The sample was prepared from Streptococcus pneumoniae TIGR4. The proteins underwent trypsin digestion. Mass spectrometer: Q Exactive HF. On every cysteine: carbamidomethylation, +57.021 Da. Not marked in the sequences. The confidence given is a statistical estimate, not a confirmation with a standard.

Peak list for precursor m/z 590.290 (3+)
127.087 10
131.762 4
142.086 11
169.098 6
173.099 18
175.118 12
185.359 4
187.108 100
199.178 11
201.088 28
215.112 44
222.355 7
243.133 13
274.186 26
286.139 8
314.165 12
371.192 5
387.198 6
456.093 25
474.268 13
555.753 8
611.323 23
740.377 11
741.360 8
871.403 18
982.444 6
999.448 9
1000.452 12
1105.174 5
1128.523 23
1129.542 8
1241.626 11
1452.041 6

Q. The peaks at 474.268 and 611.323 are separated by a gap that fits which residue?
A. Measured gap 137.055 versus residue mass 137.059: a match to histidine (H).

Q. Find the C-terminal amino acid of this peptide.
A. That is arginine (R).

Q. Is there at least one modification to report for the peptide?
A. No, there is none to report.

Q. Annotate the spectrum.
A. y1 at 175.118, a2 at 187.108, internal AE at 201.088, internal EI at 243.133, y2 at 274.186, b3 at 286.139, internal LEQ at 371.192, y4 at 474.268, y9-H2O++ at 555.753, y5 at 611.323, y6 at 740.377, y7 at 871.403, y8-NH3 at 982.444, y8 at 999.448, y9 at 1128.523

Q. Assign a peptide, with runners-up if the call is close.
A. DVAEILEQMEHAEVR
Posterior probability: 0.99

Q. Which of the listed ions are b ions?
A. b3.

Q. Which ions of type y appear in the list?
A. y1, y2, y4, y5, y6, y7, y8 and y9.

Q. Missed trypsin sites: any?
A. No missed sites.